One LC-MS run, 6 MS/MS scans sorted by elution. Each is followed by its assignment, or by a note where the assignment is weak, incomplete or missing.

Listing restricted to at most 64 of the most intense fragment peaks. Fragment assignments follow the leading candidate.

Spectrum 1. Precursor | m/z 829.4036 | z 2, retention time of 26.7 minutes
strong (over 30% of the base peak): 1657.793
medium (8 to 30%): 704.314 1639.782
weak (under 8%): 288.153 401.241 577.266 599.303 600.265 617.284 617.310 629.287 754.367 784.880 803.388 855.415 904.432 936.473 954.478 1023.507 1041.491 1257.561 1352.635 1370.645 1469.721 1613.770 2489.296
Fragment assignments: y5+ (617.284) | y6+ (704.314) | y7+ (803.388) | y8+ (904.432) | y9+ (1041.491) | y11+ (1257.561) | y11++ (629.287) | y12+ (1370.645) | y13+ (1469.721) | b3+ (288.153) | b4+ (401.241) | b6+ (617.310) | b7+ (754.367) | b8+ (855.415) | b9+ (954.478) | y5-NH3+ (600.265) | y12-H2O+ (1352.635) | b6-H2O+ (599.303) | b9-H2O+ (936.473) | b10-H2O+ (1023.507) | precursor+ (1657.793)
ID: STVLSEHTVSPTEDR (firm)
Theoretical neutral mass: 1656.7955 Da
Explained intensity: 91%
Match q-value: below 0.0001
Source protein: P1, F-box associated domain containing (A0A8C9YJB1)
Position in protein: 160-174
Observed mass: 1656.793 Da

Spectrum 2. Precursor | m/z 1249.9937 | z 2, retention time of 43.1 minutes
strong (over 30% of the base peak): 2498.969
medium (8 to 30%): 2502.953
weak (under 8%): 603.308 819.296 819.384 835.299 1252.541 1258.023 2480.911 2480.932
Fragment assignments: y6+ (603.308) | y8+ (819.384) | b7+ (835.299) | precursor+ (2498.969)
ID: TC[Carbamidomethyl]GQC[Carbamidomethyl]LDQPGC[Carbamidomethyl]GWC[Carbamidomethyl]TDPSNTGK (tentative)
Observed mass: 2497.973 Da

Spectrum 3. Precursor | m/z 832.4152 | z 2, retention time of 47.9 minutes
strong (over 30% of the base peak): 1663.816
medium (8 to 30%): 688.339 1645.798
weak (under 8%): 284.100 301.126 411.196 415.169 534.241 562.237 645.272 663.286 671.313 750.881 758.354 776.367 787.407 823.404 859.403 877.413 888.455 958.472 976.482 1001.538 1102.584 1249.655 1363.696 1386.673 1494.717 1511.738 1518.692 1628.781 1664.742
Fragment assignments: y6+ (688.339) | y7+ (787.407) | y8+ (888.455) | y9+ (1001.538) | y10+ (1102.584) | y11+ (1249.655) | y12+ (1363.696) | y13++ (750.881) | b2+ (301.126) | b3+ (415.169) | b4+ (562.237) | b5+ (663.286) | b6+ (776.367) | b7+ (877.413) | b8+ (976.482) | b12+ (1386.673) | y6-NH3+ (671.313) | b5-H2O+ (645.272) | b6-H2O+ (758.354) | b7-H2O+ (859.403) | b8-H2O+ (958.472) | a4+ (534.241) | precursor-H2O++ (823.404) | precursor+ (1663.816) | internal-PANQ (411.196)
ID: YHNFTITVPANQMK (firm)
Theoretical neutral mass: 1662.8188 Da
Explained intensity: 91%
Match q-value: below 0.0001
Source protein: Transglutaminase-like domain-containing protein (LOC116057795, A0A8C9YM72)
Position in protein: 510-523
Observed mass: 1662.816 Da

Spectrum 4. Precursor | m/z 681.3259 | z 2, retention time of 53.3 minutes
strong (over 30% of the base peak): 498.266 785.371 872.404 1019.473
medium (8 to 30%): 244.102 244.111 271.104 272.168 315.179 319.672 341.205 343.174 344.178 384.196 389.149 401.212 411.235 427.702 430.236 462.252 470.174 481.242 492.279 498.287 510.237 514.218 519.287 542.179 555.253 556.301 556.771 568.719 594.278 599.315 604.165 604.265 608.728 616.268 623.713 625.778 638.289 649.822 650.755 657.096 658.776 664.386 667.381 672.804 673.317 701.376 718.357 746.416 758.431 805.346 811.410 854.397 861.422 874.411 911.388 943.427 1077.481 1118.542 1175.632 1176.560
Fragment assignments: y3+ (401.212) | y4+ (498.266) | y5+ (599.315) | y7+ (785.371) | y8+ (872.404) | y9+ (1019.473) | y9++ (510.237) | y10+ (1118.542) | b2+ (244.111) | b3+ (343.174) | y4-NH3+ (481.242) | y8-H2O+ (854.397) | y8-H2O++ (427.702) | b9-H2O+ (943.427) | a3+ (315.179) | precursor-NH3++ (672.804)
ID: WGVFSGETPPER (firm)
Theoretical neutral mass: 1360.6412 Da
Explained intensity: 46%
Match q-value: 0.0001
Source protein: Angiotensin-converting enzyme (ace, A0A8C9ZVH2)
Position in protein: 490-501
Observed mass: 1360.637 Da

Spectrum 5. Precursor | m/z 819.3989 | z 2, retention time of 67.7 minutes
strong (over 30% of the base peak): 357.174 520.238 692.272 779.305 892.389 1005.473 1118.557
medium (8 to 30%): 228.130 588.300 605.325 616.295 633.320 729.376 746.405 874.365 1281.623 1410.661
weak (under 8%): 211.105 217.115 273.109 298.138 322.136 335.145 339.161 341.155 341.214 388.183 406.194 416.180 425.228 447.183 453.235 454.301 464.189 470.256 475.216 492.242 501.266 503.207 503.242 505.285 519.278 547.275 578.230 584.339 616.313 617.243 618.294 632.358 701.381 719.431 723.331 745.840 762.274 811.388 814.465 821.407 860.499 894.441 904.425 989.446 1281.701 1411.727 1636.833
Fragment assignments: y2+ (335.145) | y3+ (464.189) | y4+ (578.230) | y5+ (692.272) | y6+ (779.305) | y7+ (892.389) | y8+ (1005.473) | y8++ (503.242) | y9+ (1118.557) | y10+ (1281.623) | y11+ (1410.661) | b2+ (228.130) | b3+ (357.174) | b4+ (520.238) | b5+ (633.320) | b6+ (746.405) | y6-NH3+ (762.274) | b2-NH3+ (211.105) | b3-H2O+ (339.161) | b4-NH3+ (503.207) | b5-NH3+ (616.295) | b6-NH3+ (729.376) | a4+ (492.242) | a5+ (605.325) | internal-LEY-H2O (388.183) | internal-LEY (406.194) | internal-LEYL (519.278)
ID: NLEYLLLSNNEC[Carbamidomethyl]R (firm)
Theoretical neutral mass: 1636.7879 Da
Explained intensity: 83%
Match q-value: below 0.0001
Source protein: Insulin like growth factor binding protein acid labile subunit (igfals, A0A8C9WZS8)
Position in protein: 453-465
Observed mass: 1636.783 Da

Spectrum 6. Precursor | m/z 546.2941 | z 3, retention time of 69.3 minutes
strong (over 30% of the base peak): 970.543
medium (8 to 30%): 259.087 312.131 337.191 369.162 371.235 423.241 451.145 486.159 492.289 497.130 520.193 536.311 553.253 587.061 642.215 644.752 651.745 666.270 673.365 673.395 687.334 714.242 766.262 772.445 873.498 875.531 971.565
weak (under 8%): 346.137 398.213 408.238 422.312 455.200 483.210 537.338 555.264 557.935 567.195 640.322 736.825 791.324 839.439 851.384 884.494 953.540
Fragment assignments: y3+ (423.241) | y4+ (536.311) | y5+ (673.365) | y5++ (337.191) | y6+ (772.445) | y7+ (873.498) | y8+ (970.543) | b4+ (483.210)
ID: [Gln->pyro-Glu]-QLEEAIPTVHLFTR (firm)
Theoretical neutral mass: 1635.8621 Da
Explained intensity: 39%
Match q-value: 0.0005
Observed mass: 1635.860 Da

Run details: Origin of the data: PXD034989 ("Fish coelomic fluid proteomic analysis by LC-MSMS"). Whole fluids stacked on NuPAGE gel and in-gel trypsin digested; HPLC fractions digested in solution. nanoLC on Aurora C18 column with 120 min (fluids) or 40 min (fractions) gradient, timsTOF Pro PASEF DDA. Cleaved with trypsin. The instrument was timsTOF Pro.